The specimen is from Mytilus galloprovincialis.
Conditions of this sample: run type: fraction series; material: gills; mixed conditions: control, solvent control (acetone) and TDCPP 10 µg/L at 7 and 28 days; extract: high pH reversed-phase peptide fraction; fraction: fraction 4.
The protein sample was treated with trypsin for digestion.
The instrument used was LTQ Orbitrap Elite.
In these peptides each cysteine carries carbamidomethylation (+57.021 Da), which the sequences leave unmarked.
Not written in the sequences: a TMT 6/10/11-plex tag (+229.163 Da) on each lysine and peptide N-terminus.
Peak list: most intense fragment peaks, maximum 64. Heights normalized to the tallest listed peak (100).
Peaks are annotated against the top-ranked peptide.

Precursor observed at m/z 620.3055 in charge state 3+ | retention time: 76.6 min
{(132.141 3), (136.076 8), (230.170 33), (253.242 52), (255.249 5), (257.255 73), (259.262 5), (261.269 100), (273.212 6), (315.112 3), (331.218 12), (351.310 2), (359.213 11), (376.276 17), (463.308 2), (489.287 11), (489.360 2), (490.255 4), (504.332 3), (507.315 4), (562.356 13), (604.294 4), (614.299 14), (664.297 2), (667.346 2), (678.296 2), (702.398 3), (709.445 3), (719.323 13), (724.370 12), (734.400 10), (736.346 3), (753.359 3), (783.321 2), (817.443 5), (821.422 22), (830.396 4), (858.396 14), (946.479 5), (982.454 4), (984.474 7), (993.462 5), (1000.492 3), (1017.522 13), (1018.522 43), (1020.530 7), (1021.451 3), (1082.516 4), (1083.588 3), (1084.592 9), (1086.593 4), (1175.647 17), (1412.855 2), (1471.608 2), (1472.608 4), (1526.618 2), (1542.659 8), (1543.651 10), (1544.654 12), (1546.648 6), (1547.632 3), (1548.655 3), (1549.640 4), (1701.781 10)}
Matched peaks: y1 +K = 376.276; y2 +M = 507.315; y3 +C = 667.346; y4 +G = 724.370; y5 +P = 821.422; b1 +E = 359.213; b2 +M = 490.255; b3 +N = 604.294; b4 +D = 719.323; b5-17 = 858.396; a1 = 331.218; p-18^3 = 614.299; int PGC = 315.112; imm. Y = 136.076; tag ion = 230.170
Candidates, best first: {"EMNDRYPGCMK": "99%"}
Modifications: only the fixed ones; Chemical formula: C72[13C]8H129N19[15N]2O23S3; Intensity explained: 25%; From protein: phosphoenolpyruvate carboxykinase (GTP) (MGAL_10B018446, A0A8B6CG53); Position in protein: 147-157; Species: Mytilus galloprovincialis